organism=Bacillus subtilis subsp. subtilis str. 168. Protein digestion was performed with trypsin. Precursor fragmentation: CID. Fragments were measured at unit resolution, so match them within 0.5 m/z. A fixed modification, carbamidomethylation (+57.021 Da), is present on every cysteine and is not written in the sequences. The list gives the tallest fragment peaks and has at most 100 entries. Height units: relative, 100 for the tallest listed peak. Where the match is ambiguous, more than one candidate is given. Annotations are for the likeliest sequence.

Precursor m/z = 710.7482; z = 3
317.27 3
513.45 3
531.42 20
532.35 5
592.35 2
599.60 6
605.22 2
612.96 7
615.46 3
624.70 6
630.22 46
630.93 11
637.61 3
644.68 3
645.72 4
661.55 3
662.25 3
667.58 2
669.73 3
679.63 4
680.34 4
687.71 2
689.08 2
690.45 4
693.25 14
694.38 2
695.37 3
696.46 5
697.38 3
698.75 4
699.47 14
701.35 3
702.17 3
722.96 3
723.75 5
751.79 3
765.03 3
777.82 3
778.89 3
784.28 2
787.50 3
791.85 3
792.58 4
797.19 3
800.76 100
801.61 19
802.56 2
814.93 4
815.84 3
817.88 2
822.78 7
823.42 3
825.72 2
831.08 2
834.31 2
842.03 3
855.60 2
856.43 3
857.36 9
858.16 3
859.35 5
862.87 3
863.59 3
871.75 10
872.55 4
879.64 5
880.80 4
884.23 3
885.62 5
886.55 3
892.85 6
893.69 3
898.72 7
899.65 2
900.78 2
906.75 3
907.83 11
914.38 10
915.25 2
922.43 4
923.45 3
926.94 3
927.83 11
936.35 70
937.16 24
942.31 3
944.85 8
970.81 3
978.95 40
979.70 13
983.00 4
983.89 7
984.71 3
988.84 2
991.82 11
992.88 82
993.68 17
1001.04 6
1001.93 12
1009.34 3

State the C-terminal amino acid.
Lysine (K)

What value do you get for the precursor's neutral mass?
2129.223 Da = 3 × (m/z − 1.00728).

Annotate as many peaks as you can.
317.27: y3, 531.42: y5, 532.35: y5+i, 630.22: y16³⁺, 800.76: b13²⁺, 857.36: b14²⁺, 907.83: b15²⁺, 936.35: b16²⁺, 992.88: b17²⁺

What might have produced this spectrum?
LENLSERLIRLFDITGLK (0.99)